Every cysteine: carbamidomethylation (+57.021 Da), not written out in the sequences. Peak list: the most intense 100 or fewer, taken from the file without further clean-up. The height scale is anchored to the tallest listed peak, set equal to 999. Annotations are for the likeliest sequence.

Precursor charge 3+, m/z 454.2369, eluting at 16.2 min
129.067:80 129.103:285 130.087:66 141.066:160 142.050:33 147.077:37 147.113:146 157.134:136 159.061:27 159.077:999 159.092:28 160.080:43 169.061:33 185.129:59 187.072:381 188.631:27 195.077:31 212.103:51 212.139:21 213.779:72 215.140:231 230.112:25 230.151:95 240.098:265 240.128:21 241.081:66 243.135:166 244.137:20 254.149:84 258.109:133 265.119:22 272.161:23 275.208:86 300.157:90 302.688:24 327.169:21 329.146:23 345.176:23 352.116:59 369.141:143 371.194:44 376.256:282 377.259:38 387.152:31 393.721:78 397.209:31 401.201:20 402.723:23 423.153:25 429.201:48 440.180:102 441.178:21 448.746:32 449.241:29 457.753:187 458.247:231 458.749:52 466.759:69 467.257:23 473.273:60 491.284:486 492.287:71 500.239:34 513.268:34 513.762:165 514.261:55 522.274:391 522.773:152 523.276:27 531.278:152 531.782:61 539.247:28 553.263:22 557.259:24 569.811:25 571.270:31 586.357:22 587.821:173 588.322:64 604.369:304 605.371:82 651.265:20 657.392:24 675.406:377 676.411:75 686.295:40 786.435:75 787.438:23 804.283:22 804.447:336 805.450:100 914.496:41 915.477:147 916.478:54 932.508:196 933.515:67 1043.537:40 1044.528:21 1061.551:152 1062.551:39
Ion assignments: 147.113 is y1 +K, 275.208 is y2 +K, 376.256 is y3 +T, 188.631 is y3(2+), 491.284 is y4 +D, 604.369 is y5 +I, 302.688 is y5(2+), 675.406 is y6 +A, 804.447 is y7 +E, 402.723 is y7(2+), 932.508 is y8 +Q, 466.759 is y8(2+), 1061.551 is y9 +E, 531.278 is y9(2+), 587.821 is y10(2+) +I, 187.072 is b2 +DA, 300.157 is b3 +I, 429.201 is b4 +E, 557.259 is b5 +Q, 686.295 is b6 +E, 129.103 is y1-H2O, 130.087 is y1-NH3, 473.273 is y4-H2O, 586.357 is y5-H2O, 657.392 is y6-H2O, 786.435 is y7-H2O, 393.721 is y7-H2O(2+), 914.496 is y8-H2O, 915.477 is y8-NH3, 457.753 is y8-H2O(2+), 458.247 is y8-NH3(2+), 1043.537 is y9-H2O, 522.274 is y9-H2O(2+), 169.061 is b2-H2O, 539.247 is b5-H2O, 159.077 is a2, 272.161 is a3, 157.134 is internal-AI-CO, 185.129 is internal-AI, 212.139 is internal-TK-H2O, 215.140 is internal-IE-CO, 230.112 is internal-EQ-CO, 230.151 is internal-TK, 240.098 is internal-EQ-H2O, 243.135 is internal-IE, 258.109 is internal-EQ, 327.169 is internal-DTK-H2O, 329.146 is internal-QEA, 345.176 is internal-DTK, 369.141 is internal-EQE-H2O, 371.194 is internal-IEQ, 387.152 is internal-EQE, 500.239 is internal-IEQE, 160.080 is a2+i, 244.137 is internal-IE+i, 377.259 is y3+i, 458.749 is y8-NH3(2+)+i, 467.257 is y8(2+)+i, 492.287 is y4+i, 522.773 is y9-H2O(2+)+i, 523.276 is y9-H2O(2+)+2i, 531.782 is y9(2+)+i, 588.322 is y10(2+)+i, 605.371 is y5+i, 676.411 is y6+i, 787.438 is y7-H2O+i, 805.450 is y7+i, 916.478 is y8-NH3+i, 933.515 is y8+i, 1062.551 is y9+i
Leading candidate: DAIEQEAIDTKK
Chance of being right: 99%
Not ruled out: nothing close
PTMs: none
Chemical formula: C57H97N15O23
Calculated monoisotopic mass: 1359.6882 Da
Error: +0.5 ppm
Bond coverage: 10 of 11
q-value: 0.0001
Protein match: chitinase (chia.1, Q7ZVF1)

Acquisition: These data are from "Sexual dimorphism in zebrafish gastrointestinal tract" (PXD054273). Sample: Danio rerio. Sample details: material: gastrointestinal tract. The protease here was trypsin. Fragmentation: HCD; instrument: Q Exactive HF.